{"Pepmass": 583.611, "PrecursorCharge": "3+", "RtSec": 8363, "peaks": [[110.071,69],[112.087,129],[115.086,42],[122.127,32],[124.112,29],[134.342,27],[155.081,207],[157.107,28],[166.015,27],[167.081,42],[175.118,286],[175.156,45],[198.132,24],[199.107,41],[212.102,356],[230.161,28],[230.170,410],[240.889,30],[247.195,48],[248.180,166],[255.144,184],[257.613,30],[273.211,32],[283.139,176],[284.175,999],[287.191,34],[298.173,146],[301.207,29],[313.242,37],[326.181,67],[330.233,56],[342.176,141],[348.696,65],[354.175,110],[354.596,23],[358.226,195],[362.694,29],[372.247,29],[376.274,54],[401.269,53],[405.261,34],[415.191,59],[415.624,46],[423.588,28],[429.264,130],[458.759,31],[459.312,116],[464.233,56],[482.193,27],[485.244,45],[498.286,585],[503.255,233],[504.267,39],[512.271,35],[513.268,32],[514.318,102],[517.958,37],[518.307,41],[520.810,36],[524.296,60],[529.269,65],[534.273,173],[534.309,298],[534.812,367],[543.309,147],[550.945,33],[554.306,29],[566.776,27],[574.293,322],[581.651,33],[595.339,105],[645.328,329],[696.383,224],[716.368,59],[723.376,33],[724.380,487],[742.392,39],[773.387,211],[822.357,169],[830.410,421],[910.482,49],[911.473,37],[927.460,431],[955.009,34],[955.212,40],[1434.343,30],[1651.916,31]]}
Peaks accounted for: 175.118 = y1 +R, 503.255 = y5, 574.293 = y6 +A, 645.328 = y7 +A, 716.368 = y8 +A, 773.387 = y9 +G, 830.410 = y10 +G, 927.460 = y11 +P, 464.233 = y11++, 287.191 = b1 +[+229.1629]-G, 358.226 = b2 +A, 429.264 = b3 +A, 822.357 = b6 +S[+79.9663]PE, 157.107 = y1-H2O, 342.176 = y3-NH3, 485.244 = y5-H2O, 498.286 = b4-H3PO4, 595.339 = b5-H3PO4, 724.380 = b6-H3PO4, 330.233 = a2, 401.269 = a3, 550.945 = precursor-H3PO4+++, 155.081 = int. PG, 212.102 = int. PGG, 283.139 = int. PGGA, 354.175 = int. PGGAA, 112.087 = immonium R-NH3, 230.170 = cleaved tag
Match: [+229.1629]-GAAS[+79.9663]PEPGGAAAGSPSR (confidence 0.99)
Mods: a TMT 6/10/11-plex tag on the N-terminus and phosphorylation on S4
Backbone bonds with an ion: 11 of 16
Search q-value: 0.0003
Protein match: DUF4476 domain-containing protein (CHLRE_10g424600v5, A0A2K3D9F4)
Location: 266-282
Taxon: Chlamydomonas reinhardtii
Measured neutral mass: 1747.811 Da
Stretches of unproven order: S4-E6, G13-S16

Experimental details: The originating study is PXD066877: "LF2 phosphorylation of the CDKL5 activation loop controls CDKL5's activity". Biological source: Chlamydomonas reinhardtii. Proteins were cut into peptides with trypsin. Fragmented by HCD.